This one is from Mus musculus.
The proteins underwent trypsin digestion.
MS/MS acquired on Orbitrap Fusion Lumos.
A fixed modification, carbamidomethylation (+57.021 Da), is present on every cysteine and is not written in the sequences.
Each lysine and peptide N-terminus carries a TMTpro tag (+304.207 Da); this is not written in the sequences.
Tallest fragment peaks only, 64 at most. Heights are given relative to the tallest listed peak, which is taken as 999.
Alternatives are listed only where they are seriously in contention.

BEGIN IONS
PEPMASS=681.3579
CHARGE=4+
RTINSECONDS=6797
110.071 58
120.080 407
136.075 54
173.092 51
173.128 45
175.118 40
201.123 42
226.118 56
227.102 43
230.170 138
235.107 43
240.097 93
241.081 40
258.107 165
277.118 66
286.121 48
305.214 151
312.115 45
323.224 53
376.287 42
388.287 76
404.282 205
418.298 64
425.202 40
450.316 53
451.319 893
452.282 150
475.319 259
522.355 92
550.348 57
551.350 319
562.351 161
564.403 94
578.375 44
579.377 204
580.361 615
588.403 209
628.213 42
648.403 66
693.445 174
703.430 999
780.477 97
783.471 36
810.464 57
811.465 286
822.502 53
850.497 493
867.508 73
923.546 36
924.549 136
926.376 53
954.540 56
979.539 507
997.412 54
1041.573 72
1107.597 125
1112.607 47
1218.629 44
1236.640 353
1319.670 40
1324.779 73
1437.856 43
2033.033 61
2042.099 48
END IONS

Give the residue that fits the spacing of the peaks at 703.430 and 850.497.
The gap equals 147.067 and corresponds to phenylalanine (F), which has a residue mass of 147.068.

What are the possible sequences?
VALDFEQEMATAASSSSLEK
Confidence: 0.99

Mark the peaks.
120.080 imm F; 173.092 int AT; 173.128 int SL-CO; 201.123 int SL; 240.097 int EQ-H2O; 258.107 int EQ; 277.118 int FE; 305.214 tag ion; 376.287 a1; 404.282 b1; 451.319 y1; 475.319 b2; 562.351 y2-H2O; 580.361 y2; 588.403 b3; 693.445 y3; 703.430 b4; 780.477 y4; 822.502 a5; 850.497 b5; 867.508 y5; 954.540 y6; 979.539 b6; 1041.573 y7; 1107.597 b7; 1112.607 y8; 1218.629 b8-H2O; 1236.640 b8

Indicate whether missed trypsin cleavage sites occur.
No, none.